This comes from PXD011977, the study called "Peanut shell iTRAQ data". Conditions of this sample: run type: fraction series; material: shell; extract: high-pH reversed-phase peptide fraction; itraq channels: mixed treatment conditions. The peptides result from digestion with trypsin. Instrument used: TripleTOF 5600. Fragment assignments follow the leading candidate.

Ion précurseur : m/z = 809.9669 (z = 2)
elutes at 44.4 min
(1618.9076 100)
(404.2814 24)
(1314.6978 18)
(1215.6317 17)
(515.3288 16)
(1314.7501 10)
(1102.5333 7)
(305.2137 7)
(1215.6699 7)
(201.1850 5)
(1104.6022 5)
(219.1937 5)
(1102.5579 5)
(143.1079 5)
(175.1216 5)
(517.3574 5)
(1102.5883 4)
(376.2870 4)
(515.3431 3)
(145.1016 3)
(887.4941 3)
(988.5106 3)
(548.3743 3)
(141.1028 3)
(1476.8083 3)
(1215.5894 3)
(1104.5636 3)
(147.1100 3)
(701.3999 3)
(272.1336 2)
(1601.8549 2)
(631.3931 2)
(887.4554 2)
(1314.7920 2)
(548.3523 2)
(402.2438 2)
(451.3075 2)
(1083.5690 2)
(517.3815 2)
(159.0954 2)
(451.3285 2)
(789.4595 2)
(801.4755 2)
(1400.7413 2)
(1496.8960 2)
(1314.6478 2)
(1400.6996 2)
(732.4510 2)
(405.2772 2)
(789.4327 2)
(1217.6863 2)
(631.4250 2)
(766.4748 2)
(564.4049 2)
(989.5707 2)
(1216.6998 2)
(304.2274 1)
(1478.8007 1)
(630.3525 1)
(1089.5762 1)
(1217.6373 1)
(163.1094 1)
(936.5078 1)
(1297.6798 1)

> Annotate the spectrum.
y1+ 175.12 | y3+ 402.24 | y4+ 515.33 | y5+ 630.35 | y6+ 701.40 | y8+ 988.51 | y9+ 1102.56 | y10+ 1215.63 | b1+ 404.28 | b2+ 517.36 | b4+ 732.45 | b6+ 989.57 | b7+ 1104.60 | b8+ 1217.69 | y2-NH3+ 272.13 | a1+ 376.29 | precursor+ 1618.91 | intact tag 305.21

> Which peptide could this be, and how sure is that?
[iTRAQ8plex]-VINTWADIINR [almost certain]

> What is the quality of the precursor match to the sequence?
We calculate m/z 809.9645, so the error is +2.9 ppm.